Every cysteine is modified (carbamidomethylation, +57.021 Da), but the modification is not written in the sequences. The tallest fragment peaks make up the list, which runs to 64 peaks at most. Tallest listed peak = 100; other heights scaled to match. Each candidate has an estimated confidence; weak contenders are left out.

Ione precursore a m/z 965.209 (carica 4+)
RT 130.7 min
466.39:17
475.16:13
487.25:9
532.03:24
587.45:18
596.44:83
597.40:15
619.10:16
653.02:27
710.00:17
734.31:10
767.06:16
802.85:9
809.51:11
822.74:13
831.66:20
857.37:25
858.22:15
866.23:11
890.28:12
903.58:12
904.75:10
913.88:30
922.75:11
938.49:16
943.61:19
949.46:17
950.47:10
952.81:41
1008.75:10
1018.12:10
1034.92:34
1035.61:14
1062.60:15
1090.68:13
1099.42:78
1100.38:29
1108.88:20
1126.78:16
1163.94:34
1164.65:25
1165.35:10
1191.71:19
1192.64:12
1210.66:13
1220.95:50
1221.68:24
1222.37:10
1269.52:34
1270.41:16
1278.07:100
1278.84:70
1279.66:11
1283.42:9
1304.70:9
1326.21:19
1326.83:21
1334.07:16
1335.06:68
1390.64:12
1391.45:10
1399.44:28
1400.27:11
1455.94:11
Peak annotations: 466.39 = y_3 | 913.88 = y_15++ | 1034.92 = y_17++ | 1099.42 = y_18++ | 1163.94 = y_19++ | 1220.95 = y_20++ | 1278.07 = y_21++ | 1334.07 = y_22++ | 734.31 = b_6 | 949.46 = b_8 | 475.16 = b_8++ | 1062.60 = b_9 | 532.03 = b_9++ | 596.44 = b_10++ | 1304.70 = b_11 | 653.02 = b_11++ | 710.00 = b_12++ | 767.06 = b_13++ | 831.66 = b_14++ | 903.58 = y_7-H2O | 619.10 = b_5 or y_10++ | 950.47 = b_8 M+1
Candidate sequences:
1. TEHNHDSQLEINNEEELLTLFDEEGNEVLYRK | good
PTMs: none
Formula: C165H253N45O62
Source protein: UPF0473 protein NWMN_1516 (NWMN_1516, A6QHF6)
Neutral mass: 3856.807 Da
Order not shown by the fragments: T1-D6, S7-Q8, E16-L17, L18-L29, Y30-K32

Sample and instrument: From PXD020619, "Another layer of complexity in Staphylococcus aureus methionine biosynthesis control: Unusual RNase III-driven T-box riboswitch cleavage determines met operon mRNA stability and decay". organism=Staphylococcus aureus subsp. aureus str. Newman. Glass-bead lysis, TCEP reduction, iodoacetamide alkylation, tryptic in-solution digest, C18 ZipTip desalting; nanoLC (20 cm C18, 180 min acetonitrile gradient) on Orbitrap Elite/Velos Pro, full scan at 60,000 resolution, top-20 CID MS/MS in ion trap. The peptides result from digestion with trypsin. Dissociation method: CID. MS2 resolution: low (0.5 m/z tolerance).